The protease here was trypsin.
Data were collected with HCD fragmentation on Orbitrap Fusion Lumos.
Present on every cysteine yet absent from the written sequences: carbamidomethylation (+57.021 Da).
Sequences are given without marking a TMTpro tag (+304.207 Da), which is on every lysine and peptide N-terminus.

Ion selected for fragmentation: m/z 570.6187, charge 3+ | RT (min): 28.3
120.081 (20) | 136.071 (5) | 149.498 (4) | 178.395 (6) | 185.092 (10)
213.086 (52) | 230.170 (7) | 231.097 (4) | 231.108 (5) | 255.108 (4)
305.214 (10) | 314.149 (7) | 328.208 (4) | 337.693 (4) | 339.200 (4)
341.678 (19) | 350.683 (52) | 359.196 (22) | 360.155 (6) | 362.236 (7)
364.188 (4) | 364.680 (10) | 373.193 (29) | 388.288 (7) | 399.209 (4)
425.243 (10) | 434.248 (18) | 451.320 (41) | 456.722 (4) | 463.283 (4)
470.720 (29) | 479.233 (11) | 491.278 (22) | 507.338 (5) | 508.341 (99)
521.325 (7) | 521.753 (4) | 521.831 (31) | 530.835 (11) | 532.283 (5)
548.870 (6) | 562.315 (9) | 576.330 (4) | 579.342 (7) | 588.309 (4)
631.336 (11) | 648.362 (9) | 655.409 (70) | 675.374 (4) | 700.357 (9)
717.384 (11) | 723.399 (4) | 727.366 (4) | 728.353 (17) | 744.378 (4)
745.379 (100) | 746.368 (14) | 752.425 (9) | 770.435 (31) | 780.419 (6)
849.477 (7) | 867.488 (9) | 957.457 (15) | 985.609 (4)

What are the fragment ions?
m/z 120.081: immonium F
m/z 185.092: int. PD-CO
m/z 213.086: int. PD
m/z 305.214: tag ion
m/z 328.208: y3²⁺
m/z 360.155: int. PDF
m/z 362.236: b1
m/z 425.243: y5-H2O²⁺
m/z 434.248: y5²⁺
m/z 451.320: y1
m/z 463.283: a2
m/z 491.278: b2
m/z 508.341: y2
m/z 562.315: b3
m/z 631.336: b4-H3PO4
m/z 655.409: y3
m/z 745.379: b5-H3PO4
m/z 752.425: y4-H2O
m/z 770.435: y4
m/z 849.477: y5-H2O
m/z 867.488: y5
m/z 957.457: b7-H3PO4

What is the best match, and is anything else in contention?
GEAS(+79.97)NPDFGK
Estimated confidence: high
Other candidates: none found

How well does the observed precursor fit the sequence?
Computed m/z 570.6179, giving +1.4 ppm error.

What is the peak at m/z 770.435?
m/z 770.435 is labelled y4, which refers to the last 4 residues (DFGK), charge 1+.

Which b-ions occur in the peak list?
b1, b2 and b3.